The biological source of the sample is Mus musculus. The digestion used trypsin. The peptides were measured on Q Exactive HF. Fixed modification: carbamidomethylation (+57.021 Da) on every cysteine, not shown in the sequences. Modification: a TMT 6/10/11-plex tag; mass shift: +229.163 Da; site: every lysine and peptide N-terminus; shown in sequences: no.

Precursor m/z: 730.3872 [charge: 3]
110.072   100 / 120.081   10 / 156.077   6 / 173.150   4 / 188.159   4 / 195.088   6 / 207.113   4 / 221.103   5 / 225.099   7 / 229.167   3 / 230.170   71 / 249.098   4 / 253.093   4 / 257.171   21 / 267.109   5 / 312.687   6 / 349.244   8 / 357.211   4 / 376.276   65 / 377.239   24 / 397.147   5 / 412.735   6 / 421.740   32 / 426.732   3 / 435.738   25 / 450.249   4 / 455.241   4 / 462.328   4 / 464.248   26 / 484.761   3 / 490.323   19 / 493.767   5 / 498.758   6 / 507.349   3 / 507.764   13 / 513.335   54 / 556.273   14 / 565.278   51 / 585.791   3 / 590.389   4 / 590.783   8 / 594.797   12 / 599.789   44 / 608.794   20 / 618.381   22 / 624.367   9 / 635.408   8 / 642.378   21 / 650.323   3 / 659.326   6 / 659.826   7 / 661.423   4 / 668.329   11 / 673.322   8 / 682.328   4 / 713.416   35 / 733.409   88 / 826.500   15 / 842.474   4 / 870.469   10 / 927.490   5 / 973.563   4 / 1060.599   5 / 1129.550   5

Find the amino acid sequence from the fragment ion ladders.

The precursor, m/z 730.3872 with charge state 3+, has neutral mass 2188.140 Da.

y ions, from the C-terminus, starting at water plus a proton (19.018):
y1 376.276: +357.258 = K(+229.16)
y2 513.335: +137.059 = H
y3 642.378: +129.043 = E
y4 713.416: +71.038 = A
y5 826.500: +113.084 = L/I
y6 973.563: +147.063 = F
y7 1060.599: +87.036 = S
End of the y ladder to MH+: 1128.55 = a gap (residues unknown)

We read the b series from the N-terminus, starting from a proton (1.007):
b1 377.239: +376.232 = F with the terminal +229.16
b2 490.323: +113.084 = L/I
b3 618.381: +128.058 = Q
b4 733.409: +115.028 = D
b5 870.469: +137.060 = H
b6 927.490: +57.021 = G
b8 1129.550: +202.060 = a gap consistent with A + M, or D + S

Putting the steps together: FLQDHG<202.060>SFLAEHK. This is not a full sequence. Each L may be isoleucine.

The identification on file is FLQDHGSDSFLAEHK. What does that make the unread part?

- SD: calculated 202.059, observed 202.060
Whole peptide: calculated 2188.132 Da, measured 2188.140.

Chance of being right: 0.99
Identified fragments: [(110.072, "H immonium"), (120.081, "F immonium"), (195.088, "int(HG)"), (225.099, "int(DH-CO)"), (230.170, "intact tag"), (249.098, "int(EH-H2O)"), (253.093, "int(DH)"), (257.171, "y2^2"), (267.109, "int(EH)"), (312.687, "y3-H2O^2"), (349.244, "a1"), (357.211, "y4^2"), (376.276, "y1"), (377.239, "b1"), (397.147, "int(DHGS)"), (426.732, "b5-H2O^2"), (435.738, "b5^2"), (455.241, "b6-H2O^2"), (462.328, "a2"), (464.248, "b6^2"), (490.323, "b2"), (498.758, "b7-H2O^2"), (507.764, "b7^2"), (513.335, "y2"), (556.273, "b8-H2O^2"), (565.278, "b8^2"), (590.389, "a3"), (599.789, "b9-H2O^2"), (608.794, "b9^2"), (618.381, "b3"), (624.367, "y3-H2O"), (642.378, "y3"), (673.322, "b10-H2O^2"), (682.328, "b10^2"), (713.416, "y4"), (733.409, "b4"), (826.500, "y5"), (842.474, "a5"), (870.469, "b5"), (927.490, "b6"), (973.563, "y6"), (1060.599, "y7"), (1129.550, "b8")]